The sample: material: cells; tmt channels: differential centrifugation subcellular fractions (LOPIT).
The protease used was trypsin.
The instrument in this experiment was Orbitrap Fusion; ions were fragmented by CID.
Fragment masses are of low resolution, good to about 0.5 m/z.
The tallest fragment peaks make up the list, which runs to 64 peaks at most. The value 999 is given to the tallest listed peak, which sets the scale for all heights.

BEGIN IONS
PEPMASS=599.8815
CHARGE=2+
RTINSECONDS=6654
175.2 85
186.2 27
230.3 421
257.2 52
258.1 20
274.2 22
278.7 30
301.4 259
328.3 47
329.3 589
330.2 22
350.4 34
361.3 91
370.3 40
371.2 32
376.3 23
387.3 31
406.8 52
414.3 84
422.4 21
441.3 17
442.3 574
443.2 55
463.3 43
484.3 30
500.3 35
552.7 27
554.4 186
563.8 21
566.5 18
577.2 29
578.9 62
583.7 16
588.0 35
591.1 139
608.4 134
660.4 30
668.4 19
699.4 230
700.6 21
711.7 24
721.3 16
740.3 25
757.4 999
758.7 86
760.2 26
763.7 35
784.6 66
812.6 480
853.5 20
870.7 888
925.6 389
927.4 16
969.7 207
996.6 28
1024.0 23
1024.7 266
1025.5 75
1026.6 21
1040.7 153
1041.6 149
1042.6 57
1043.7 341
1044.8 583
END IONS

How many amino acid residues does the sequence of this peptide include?
Its length is 8 residues.

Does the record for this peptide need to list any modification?
Yes, it has a TMT 6/10/11-plex tag on the N-terminus and carbamidomethylation on C4.

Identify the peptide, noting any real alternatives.
[+229.1629]-VLPC[+57.0215]IIVR
Estimated confidence: strong
Alternatives: [+229.1629]-VIPC[+57.0215]ILVR (very weak)

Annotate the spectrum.
175.2 (y(1)+), 257.2 (y(2)-NH3+), 274.2 (y(2)+), 301.4 (a(1)+), 329.3 (b(1)+), 370.3 (y(3)-NH3+), 387.3 (y(3)+), 414.3 (a(2)+), 442.3 (b(2)+), 443.2 (b(2)+ 13C), 500.3 (y(4)+), 591.1 (precursor-H2O++), 660.4 (y(5)+), 699.4 (b(4)+), 700.6 (b(4)+ 13C), 757.4 (y(6)+), 784.6 (a(5)+), 812.6 (b(5)+), 853.5 (y(7)-NH3+), 870.7 (y(7)+), 925.6 (b(6)+), 1024.7 (b(7)+)

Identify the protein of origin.
60S ribosomal protein L23 (PAPYR_3987, A0ABQ8UN69), residues 458 to 465 (other genes whose proteins hold it: 1).